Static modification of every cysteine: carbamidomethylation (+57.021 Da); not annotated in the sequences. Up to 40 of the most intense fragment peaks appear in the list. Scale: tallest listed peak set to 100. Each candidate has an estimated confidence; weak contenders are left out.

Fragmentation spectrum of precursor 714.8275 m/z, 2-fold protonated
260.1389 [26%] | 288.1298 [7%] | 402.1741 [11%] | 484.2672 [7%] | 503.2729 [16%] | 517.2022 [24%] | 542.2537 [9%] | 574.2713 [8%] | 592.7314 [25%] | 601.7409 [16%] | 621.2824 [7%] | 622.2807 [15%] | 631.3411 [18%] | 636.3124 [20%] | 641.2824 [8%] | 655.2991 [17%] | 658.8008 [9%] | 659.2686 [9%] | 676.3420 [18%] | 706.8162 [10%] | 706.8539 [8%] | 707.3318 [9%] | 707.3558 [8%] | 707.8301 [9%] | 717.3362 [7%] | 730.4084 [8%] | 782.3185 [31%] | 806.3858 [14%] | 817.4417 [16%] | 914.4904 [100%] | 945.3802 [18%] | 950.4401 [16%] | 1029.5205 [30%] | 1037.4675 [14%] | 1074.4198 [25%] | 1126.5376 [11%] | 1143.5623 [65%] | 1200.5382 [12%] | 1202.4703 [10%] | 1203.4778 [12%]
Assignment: LLQEYCMETGGK
Match confidence: fairly confident, 90%
Modified residues: only the fixed ones | Precursor mass error: -1.4 ppm | Share of listed intensity explained: 23% | Bonds covered: 5 of 11 | From protein: 1-phosphatidylinositol 4,5-bisphosphate phosphodiesterase gamma-2 (PLCG2, P16885) | Protein's organism: Homo sapiens | Stretches of unproven order: M7-K12
Labelled peaks: b4 484.27, y10-H2O++ 592.73, y10++ 601.74, y6 622.28, y7 782.32, y8 945.38, y9 1074.42, y10 1202.47, y10 isotope 1203.48

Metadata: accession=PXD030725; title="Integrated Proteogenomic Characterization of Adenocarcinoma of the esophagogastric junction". Taxonomy: Homo sapiens. Conditions of this sample: material: esophagogastric junction tissue. Digestion: trypsin. The mass spectrometer was autoflex.